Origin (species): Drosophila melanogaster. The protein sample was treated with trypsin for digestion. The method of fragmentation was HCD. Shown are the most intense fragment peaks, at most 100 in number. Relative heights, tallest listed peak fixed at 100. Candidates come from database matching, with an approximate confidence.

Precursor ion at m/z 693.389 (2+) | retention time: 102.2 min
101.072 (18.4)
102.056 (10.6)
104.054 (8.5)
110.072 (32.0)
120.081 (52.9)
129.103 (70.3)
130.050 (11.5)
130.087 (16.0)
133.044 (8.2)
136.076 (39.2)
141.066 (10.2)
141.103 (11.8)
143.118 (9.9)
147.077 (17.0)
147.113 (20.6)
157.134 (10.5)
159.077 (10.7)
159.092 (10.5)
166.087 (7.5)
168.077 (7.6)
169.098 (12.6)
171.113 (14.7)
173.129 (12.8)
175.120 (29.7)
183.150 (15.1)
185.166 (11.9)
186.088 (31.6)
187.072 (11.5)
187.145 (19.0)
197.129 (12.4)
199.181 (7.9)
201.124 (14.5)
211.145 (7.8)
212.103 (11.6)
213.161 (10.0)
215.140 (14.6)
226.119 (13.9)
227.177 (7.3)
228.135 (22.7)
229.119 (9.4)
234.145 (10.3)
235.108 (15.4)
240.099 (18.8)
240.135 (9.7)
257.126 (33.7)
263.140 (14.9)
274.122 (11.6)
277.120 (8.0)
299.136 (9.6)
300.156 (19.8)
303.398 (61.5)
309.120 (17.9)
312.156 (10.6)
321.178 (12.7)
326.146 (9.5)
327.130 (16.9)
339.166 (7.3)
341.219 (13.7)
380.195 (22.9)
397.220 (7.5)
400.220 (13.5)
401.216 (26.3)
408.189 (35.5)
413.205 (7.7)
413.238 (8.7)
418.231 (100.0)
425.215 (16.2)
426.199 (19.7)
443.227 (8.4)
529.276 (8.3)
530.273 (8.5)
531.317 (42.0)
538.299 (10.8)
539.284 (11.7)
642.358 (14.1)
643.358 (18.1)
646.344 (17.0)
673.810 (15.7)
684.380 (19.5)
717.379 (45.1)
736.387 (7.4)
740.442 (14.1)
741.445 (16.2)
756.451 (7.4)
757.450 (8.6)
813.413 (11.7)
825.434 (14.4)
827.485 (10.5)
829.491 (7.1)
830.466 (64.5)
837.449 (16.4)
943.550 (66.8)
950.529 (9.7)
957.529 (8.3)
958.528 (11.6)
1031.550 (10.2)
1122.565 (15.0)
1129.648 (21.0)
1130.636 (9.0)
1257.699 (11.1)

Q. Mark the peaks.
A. 147.113 y1 +K, 234.145 y2 +S, 321.178 y3 +S, 418.231 y4 +P, 531.317 y5 +L, 646.344 y6 +D, 717.379 y7 +A, 830.466 y8 +L, 943.550 y9 +I, 1129.648 y11 +SV, 1257.699 y13 +GA, 186.088 b2 +QG, 257.126 b3 +A, 443.227 b5 +SV, 129.103 y1-18, 130.087 y1-17, 400.220 y4-18, 168.077 b2-18, 240.099 b3-17, 326.146 b4-18, 327.130 b4-17, 425.215 b5-18, 426.199 b5-17, 538.299 b6-18, 539.284 b6-17, 837.449 b9-18, 950.529 b10-18, 101.072 a1, 684.380 parent-18^2, 300.156 int(LAD), 413.205 int(DLPS), 413.238 int(ILAD)

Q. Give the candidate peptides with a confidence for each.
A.
#1 QGASVILADLPSSK (0.99)

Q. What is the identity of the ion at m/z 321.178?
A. m/z 321.178: y3, the last 3 residues (SSK), charge 1+.